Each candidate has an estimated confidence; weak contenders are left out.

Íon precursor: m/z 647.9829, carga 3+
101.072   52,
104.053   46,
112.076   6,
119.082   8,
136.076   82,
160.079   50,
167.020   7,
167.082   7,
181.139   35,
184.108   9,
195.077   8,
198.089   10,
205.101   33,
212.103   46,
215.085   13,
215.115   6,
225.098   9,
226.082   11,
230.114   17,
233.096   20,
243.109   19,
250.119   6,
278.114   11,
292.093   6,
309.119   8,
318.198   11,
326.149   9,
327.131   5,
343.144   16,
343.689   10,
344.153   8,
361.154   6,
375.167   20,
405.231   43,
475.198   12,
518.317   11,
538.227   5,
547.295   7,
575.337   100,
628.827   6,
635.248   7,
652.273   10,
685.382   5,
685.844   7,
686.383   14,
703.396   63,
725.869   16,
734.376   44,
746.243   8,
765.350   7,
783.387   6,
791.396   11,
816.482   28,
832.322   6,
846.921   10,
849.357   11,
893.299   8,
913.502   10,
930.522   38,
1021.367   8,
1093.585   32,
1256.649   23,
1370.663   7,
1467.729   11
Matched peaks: 181.139 y1 +R[Label:13C(6)], 318.198 y2 +H, 405.231 y3 +S, 518.317 y4 +I, 575.337 y5 +G, 703.396 y6 +Q, 816.482 y7 +L, 930.522 y8 +N, 1093.585 y9 +Y, 547.295 y9^2, 1256.649 y10 +Y, 628.827 y10^2, 685.844 y11^2 +N, 734.376 y12^2 +P, 791.396 y13^2 +N, 233.096 b2 +MT, 361.154 b3 +Q, 475.198 b4 +N, 849.357 b7 +PNY, 685.382 y6-H2O, 343.689 y6-NH3^2, 913.502 y8-NH3, 725.869 y12-NH3^2, 846.921 y14-NH3^2, 215.085 b2-H2O, 343.144 b3-H2O, 832.322 b7-NH3, 205.101 a2, 184.108 internal NP-CO, 212.103 internal NP, 215.115 internal QN-CO, 225.098 internal SH, 230.114 internal TQ, 243.109 internal QN, 250.119 internal NY-CO, 278.114 internal NY, 327.131 internal YY, 375.167 internal PNY, 538.227 internal PNYY, 652.273 internal PNYYN, 101.072 immonium Q, 104.053 immonium M, 136.076 immonium Y
Putative peptide: MTQNPNYYNLQGISHR[Label:13C(6)] (0.99)
PTMs: a heavy SILAC label on R16 | Precursor error: +0.5 ppm | Intensity explained: 82% | Bonds covered: 14 of 15 | Protein: U5 small nuclear ribonucleoprotein 200 kDa helicase (SNRNP200, O75643) | Protein positions: 1764-1779 | Taxon: Homo sapiens | Measured neutral mass: 1940.927 Da | Order not shown by the fragments: M1-T2

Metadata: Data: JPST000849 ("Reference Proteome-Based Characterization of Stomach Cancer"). The sample is from Homo sapiens. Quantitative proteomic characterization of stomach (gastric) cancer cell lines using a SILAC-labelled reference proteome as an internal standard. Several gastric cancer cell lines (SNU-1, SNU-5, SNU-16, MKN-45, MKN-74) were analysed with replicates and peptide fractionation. The protein sample was treated with trypsin for digestion. The instrument was Q Exactive, and the fragmentation method was HCD.